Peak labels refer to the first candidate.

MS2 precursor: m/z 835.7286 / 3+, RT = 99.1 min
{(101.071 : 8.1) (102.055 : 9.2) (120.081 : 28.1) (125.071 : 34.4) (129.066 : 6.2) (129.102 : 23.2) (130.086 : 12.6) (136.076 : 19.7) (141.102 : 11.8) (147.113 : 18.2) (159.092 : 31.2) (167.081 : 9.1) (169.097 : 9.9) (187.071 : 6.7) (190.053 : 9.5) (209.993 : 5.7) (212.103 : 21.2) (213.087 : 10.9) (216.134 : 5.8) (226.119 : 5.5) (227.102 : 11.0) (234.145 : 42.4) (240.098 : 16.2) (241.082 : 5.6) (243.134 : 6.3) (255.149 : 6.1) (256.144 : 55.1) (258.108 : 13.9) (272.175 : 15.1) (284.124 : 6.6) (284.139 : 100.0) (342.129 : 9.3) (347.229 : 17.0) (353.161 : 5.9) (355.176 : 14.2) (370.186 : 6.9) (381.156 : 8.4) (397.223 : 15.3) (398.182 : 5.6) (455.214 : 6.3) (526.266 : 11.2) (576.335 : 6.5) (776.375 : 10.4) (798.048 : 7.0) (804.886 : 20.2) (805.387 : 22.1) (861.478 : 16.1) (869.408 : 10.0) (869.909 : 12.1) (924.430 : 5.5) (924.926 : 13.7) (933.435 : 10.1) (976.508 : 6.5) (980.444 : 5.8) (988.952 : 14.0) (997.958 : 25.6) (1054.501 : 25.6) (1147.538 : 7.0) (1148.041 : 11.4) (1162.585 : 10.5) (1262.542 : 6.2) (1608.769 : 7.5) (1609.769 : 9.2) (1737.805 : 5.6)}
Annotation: {"Imm-Q": 101.071, "Imm-E": 102.055, "y1-18": 129.102, "y1-17": 130.086, "Imm-Y": 136.076, "y1": 147.113, "Imm-W": 159.092, "internal-EG": 187.071, "b2": 212.103, "y2-18": 216.134, "internal-PE": 227.102, "y2": 234.145, "internal-EQ-18": 240.098, "internal-IE": 243.134, "internal-PW-28": 256.144, "internal-EQ": 258.108, "internal-EGP": 284.124, "internal-PW": 284.139, "y3": 347.229, "a3": 370.186, "internal-PWI": 397.223, "b3": 398.182, "internal-PWIE": 526.266, "y5": 576.335, "y12^2": 776.375, "y13^2": 804.886, "y13^2 M+1": 805.387, "y7": 861.478, "y14^2": 869.408, "y14^2 M+1": 869.909, "y15-18^2": 924.430, "y15-17^2": 924.926, "y15^2": 933.435, "y8": 976.508, "y16-18^2": 988.952, "y16^2": 997.958, "y17^2": 1054.501, "y18^2": 1147.538, "y18^2 M+1": 1148.041, "y9": 1162.585, "y13": 1608.769, "y13 M+1": 1609.769, "y14": 1737.805}
Candidate: [+43.0058]-APWIEQEGPEYWDRETQISK (99%)
PTMs: carbamylation on the N-terminus
Formula: C112H161N29O37
Mass error: +1.3 ppm
Intensity explained: 76%
Residues whose order the peaks leave open: A1-P2, P9-Y11, R14-E15, T16-Q17

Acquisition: Sample: Homo sapiens. SILAC-labelled resting and IL-2-stimulated (5 min) T lymphocytes were mixed, nuclei isolated, proteins digested, phosphopeptides enriched with TiO2 beads and fractionated; LC-MS/MS on a Q Exactive. The sample: material: T lymphocyte nuclei; silac mix: resting vs IL-2 stimulated 5 min. Ion dissociation was performed by HCD.